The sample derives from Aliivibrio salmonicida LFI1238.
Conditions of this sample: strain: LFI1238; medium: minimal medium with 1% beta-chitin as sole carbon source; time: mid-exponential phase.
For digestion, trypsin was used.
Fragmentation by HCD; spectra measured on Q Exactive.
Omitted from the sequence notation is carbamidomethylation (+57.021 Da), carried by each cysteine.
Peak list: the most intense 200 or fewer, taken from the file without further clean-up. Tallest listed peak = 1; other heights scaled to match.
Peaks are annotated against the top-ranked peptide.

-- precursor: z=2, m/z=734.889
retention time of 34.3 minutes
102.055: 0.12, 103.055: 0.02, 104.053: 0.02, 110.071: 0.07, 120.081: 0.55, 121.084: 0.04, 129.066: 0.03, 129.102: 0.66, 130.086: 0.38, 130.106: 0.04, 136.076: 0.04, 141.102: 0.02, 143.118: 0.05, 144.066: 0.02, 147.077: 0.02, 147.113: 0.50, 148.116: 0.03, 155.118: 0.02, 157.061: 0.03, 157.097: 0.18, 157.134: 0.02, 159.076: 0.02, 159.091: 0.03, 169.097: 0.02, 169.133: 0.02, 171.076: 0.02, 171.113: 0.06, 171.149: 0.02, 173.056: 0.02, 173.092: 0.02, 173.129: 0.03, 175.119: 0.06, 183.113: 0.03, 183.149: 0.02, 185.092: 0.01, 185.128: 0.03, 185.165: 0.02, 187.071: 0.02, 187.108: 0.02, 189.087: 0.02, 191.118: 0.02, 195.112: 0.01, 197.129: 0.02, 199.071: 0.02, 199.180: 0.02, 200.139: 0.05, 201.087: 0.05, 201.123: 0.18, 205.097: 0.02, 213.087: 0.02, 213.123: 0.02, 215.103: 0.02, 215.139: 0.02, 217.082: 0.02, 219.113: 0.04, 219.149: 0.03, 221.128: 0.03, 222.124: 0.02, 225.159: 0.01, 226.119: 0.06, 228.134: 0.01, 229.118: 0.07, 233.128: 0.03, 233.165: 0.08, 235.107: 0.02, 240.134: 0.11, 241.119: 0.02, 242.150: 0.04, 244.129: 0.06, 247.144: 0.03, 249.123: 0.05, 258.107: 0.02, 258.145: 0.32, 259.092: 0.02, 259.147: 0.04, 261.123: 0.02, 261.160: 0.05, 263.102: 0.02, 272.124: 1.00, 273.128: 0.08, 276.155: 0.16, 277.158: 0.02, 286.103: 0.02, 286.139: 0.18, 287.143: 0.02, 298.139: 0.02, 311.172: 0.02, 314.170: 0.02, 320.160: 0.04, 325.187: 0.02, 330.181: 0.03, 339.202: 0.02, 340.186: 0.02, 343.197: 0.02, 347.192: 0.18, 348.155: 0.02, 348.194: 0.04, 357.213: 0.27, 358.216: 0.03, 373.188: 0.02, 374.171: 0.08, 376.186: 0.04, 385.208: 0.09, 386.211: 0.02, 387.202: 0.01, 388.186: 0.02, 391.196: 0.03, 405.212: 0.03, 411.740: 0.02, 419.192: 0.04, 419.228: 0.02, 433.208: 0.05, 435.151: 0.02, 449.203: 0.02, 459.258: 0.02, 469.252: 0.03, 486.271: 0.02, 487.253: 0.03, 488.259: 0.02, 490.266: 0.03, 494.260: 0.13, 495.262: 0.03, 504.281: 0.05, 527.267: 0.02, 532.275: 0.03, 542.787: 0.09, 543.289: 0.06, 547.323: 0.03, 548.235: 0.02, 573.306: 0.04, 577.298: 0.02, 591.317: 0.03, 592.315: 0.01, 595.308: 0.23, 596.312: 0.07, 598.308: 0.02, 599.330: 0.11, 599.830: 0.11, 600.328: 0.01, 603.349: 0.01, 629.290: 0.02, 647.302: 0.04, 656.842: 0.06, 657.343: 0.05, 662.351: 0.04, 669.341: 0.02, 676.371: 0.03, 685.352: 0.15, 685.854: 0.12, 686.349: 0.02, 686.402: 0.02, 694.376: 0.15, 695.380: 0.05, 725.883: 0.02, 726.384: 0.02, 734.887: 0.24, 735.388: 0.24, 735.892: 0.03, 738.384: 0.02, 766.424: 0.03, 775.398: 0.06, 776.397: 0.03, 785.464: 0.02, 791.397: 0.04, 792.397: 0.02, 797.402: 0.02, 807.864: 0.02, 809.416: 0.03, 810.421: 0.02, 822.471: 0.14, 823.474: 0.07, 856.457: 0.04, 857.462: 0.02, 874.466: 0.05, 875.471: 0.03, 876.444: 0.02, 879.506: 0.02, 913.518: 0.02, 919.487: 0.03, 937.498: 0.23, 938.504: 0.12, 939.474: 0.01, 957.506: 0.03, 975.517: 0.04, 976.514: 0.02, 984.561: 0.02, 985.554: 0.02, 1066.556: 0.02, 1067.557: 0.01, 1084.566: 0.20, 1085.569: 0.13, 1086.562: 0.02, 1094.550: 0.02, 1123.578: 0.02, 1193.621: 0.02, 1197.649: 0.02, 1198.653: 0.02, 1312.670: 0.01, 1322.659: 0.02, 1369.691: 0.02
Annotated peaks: 147.113 [y1 +K], 276.155 [y2 +E], 347.192 [y3 +A], 494.260 [y4 +F], 595.308 [y5 +T], 694.376 [y6 +V], 822.471 [y7 +K], 411.740 [y7 2+], 937.498 [y8 +D], 469.252 [y8 2+], 1084.566 [y9 +F], 542.787 [y9 2+], 1197.649 [y10 +L], 599.330 [y10 2+], 1312.670 [y11 +D], 656.842 [y11 2+], 1369.691 [y12 +G], 685.352 [y12 2+], 157.097 [b2 +VG], 272.124 [b3 +D], 385.208 [b4 +L], 532.275 [b5 +F], 647.302 [b6 +D], 775.398 [b7 +K], 874.466 [b8 +V], 975.517 [b9 +T], 1193.621 [b11 +FA], 1322.659 [b12 +E], 130.086 [y1-NH3], 258.145 [y2-H2O], 577.298 [y5-H2O], 676.371 [y6-H2O], 919.487 [y8-H2O], 1066.556 [y9-H2O], 629.290 [b6-H2O], 856.457 [b8-H2O], 957.506 [b9-H2O], 129.102 [a2], 244.129 [a3], 357.213 [a4], 504.281 [a5], 725.883 [precursor-H2O 2+], 734.887 [precursor 2+], 173.056 [internal GD], 173.092 [internal AE-CO], 173.129 [internal VT-CO], 183.113 [internal VT-H2O], 191.118 [internal FA-CO], 201.087 [internal AE], 201.123 [internal VT], 219.113 [internal FA], 221.128 [internal TF-CO], 229.118 [internal DL], 233.165 [internal LF-CO], 235.107 [internal FD-CO], 249.123 [internal TF], 261.160 [internal LF], 263.102 [internal FD], 286.139 [internal GDL], 320.160 [internal TFA], 330.181 [internal VTF-H2O], 343.197 [internal DKV], 348.155 [internal FAE], 348.194 [internal VTF], 376.186 [internal DLF], 391.196 [internal FDK], 419.228 [internal VTFA], 433.208 [internal GDLF], 449.203 [internal TFAE], 490.266 [internal FDKV], 102.055 [imm(E)], 120.081 [imm(F)], 121.084 [imm(F) M+1], 130.106 [a2 M+1], 148.116 [y1 M+1], 259.147 [y2-H2O M+1], 273.128 [b3 M+1], 277.158 [y2 M+1], 287.143 [internal GDL M+1], 358.216 [a4 M+1], 386.211 [b4 M+1], 495.262 [y4 M+1], 543.289 [y9 2+ M+1], 596.312 [y5 M+1], 599.830 [y10 2+ M+1], 600.328 [y10 2+ M+2], 657.343 [y11 2+ M+1], 685.854 [y12 2+ M+1], 695.380 [y6 M+1], 726.384 [precursor-H2O 2+ M+1], 735.388 [precursor 2+ M+1], 735.892 [precursor 2+ M+2], 776.397 [b7 M+1], 823.474 [y7 M+1], 857.462 [b8-H2O M+1], 875.471 [b8 M+1], 938.504 [y8 M+1], 976.514 [b9 M+1], 1067.557 [y9-H2O M+1], 1085.569 [y9 M+1], 1198.653 [y10 M+1]
Rank 1: VGDLFDKVTFAEK
Estimated probability: 99%
Monoisotopic mass: 1467.7609 Da
Backbone bonds with an ion: 12 of 12
Protein's organism: Aliivibrio salmonicida
Observed mass: 1467.763 Da